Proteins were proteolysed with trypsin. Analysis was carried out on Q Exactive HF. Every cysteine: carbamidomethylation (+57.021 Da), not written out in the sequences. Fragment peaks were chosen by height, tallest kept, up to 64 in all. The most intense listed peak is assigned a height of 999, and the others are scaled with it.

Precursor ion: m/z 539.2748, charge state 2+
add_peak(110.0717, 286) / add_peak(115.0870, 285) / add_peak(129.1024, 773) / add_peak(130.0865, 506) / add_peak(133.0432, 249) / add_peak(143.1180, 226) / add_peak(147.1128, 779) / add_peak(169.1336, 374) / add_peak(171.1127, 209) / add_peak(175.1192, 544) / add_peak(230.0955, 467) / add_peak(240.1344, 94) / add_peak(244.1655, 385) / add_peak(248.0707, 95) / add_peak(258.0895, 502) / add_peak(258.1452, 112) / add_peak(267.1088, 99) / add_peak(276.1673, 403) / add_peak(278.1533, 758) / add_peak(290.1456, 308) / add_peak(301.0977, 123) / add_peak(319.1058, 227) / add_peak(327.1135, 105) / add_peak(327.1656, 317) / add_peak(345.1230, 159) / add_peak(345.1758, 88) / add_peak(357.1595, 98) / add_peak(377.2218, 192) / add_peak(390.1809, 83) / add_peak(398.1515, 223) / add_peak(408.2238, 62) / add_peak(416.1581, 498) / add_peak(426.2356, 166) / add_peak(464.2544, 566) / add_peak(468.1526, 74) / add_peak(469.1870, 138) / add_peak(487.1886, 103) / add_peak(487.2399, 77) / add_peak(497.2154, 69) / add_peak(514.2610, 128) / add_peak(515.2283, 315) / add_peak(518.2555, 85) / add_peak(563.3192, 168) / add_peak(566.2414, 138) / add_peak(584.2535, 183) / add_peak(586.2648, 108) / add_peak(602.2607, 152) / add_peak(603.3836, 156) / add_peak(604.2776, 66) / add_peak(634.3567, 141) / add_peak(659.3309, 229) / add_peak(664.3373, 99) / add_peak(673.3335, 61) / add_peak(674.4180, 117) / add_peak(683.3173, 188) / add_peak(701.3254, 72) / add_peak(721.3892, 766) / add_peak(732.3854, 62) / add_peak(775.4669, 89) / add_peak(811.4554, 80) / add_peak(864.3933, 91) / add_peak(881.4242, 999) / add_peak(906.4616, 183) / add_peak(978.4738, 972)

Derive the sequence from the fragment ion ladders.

The precursor at m/z 539.2748 with charge 2+ has a neutral mass of 1076.535 Da.

y series, C-terminal residue first, counted from water plus a proton (19.018):
y1 147.1128: +128.0950 = K
y2 278.1533: +131.0405 = M
y3 377.2218: +99.0685 = V
y4 464.2544: +87.0326 = S
y5 563.3192: +99.0648 = V
y6 634.3567: +71.0375 = A
y7 721.3892: +87.0325 = S
y8 881.4242: +160.0350 = C(+57.02)
y9 978.4738: +97.0496 = P
MH+ exceeds the last y ion by 99.07, corresponding to V

b series from the N-terminal end, starting value H+ (1.007):
b(n) 357.1595: +356.1522 = an unread stretch
b(n) 515.2283: +158.0688 = a gap (could be A + S, or G + T, in either order)
b(n) 701.3254: +186.0971 = a gap (could be W, or S + V, in either order)
From the end of the b ladder to the whole peptide (MH+, less water): 358.21 = an unread stretch

The peptide assignment is VPCSAVSVMK, for which the calculated mass is 1076.536 Da.

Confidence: 99%
Peak labels:
881.4242,y8
978.4738,y9
147.1128,y1
129.1024,y1-H2O
721.3892,y7
278.1533,y2
464.2544,y4
130.0865,y1-NH3
258.0895,int. PC
416.1581,int. PCSA
230.0955,int. PC-CO
169.1336,a2
515.2283,b5
133.0432,imm. C(cam)
319.1058,int. CSA
143.1180,int. AV-CO
171.1127,int. AV
377.2218,y3
683.3173,b7-H2O
563.3192,y5
345.1230,int. PCS
602.2607,int. PCSAVS
634.3567,y6
301.0977,int. CSA-H2O
258.1452,int. SAV
327.1135,int. PCS-H2O
357.1595,b3
248.0707,int. CS
240.1344,int. SAV-H2O
864.3933,y8-NH3
345.1758,int. SAVS
701.3254,b7
497.2154,b5-H2O
673.3335,a7